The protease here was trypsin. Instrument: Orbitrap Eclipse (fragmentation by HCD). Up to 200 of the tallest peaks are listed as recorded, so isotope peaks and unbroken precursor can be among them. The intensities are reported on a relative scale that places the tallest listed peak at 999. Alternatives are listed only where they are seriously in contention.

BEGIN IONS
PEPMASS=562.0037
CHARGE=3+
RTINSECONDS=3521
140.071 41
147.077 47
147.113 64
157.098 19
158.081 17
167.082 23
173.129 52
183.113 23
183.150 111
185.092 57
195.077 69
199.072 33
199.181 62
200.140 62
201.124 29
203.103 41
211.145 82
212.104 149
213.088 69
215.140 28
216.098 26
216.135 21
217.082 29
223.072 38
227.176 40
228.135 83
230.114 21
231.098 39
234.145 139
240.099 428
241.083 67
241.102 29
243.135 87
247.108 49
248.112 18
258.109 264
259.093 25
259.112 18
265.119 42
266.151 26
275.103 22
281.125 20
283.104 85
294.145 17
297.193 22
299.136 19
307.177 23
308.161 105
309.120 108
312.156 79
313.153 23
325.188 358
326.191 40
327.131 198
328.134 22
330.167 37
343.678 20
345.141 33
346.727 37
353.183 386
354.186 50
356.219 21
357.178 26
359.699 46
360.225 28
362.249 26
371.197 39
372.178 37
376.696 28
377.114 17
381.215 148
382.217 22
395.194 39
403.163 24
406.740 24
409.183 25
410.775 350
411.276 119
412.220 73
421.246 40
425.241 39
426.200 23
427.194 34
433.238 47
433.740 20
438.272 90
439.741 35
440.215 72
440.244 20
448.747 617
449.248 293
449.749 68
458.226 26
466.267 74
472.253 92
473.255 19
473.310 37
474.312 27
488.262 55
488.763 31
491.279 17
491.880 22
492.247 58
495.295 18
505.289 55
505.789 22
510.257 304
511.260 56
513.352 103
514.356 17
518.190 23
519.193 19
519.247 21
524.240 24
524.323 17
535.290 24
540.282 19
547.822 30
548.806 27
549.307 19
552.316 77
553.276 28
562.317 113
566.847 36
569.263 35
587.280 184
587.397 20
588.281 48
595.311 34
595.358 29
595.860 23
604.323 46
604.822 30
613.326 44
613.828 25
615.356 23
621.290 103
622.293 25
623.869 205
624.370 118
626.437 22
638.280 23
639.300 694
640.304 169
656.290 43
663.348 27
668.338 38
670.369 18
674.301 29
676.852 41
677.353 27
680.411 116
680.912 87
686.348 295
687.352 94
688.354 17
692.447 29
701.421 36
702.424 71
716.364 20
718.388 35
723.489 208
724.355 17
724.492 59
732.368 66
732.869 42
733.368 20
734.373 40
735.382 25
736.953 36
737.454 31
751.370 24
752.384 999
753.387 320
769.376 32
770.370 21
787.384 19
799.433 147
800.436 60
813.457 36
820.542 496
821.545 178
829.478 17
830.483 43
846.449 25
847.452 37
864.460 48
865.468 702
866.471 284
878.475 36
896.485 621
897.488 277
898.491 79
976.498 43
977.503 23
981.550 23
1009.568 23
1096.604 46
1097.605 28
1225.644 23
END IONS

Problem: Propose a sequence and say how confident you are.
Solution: NPLIGGPSQPPLPLRK
Estimated probability: 99%

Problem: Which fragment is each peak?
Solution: 820.542 [y7], 325.188 [b3], 410.775 [y7^2], 723.489 [y6], 623.869 [y12^2], 821.545 [y7 13C], 212.104 [b2], 411.276 [y7^2 13C], 624.370 [y12^2 13C], 680.411 [y13^2], 308.161 [b3-NH3], 513.352 [y4], 438.272 [b4], 680.912 [y13^2 13C], 228.135 [internal-IGG], 552.316 [b6], 195.077 [b2-NH3], 147.113 [y1], 200.140 [y3-NH3^2], 724.492 [y6 13C], 864.460 [b9], 326.191 [b3 13C], 421.246 [b4-NH3], 736.953 [y14^2], 566.847 [y10^2], 718.388 [b8-H2O], 737.454 [y14^2 13C], 595.358 [y11^2], 362.249 [y6^2], 846.449 [b9-H2O], 535.290 [b6-NH3], 313.153 [internal-PSQ], 615.356 [y12-NH3^2], 595.860 [y11^2 13C], 307.177 [b3-H2O], 297.193 [a3], 626.437 [y5], 299.136 [internal-GGPS], 495.295 [b5], 514.356 [y4 13C], 524.323 [a6]
Probably co-isolated: ETNLESLPLVDTHSK (3+), giving 231.098 [b2], 234.145 [y2], 345.141 [b3], 458.226 [b4], 472.253 [y4], 587.280 [y5], 674.301 [b6], 686.348 [y6], 787.384 [b7], 799.433 [y7], 896.485 [y8], 1009.568 [y9], 1096.604 [y10], 1225.644 [y11]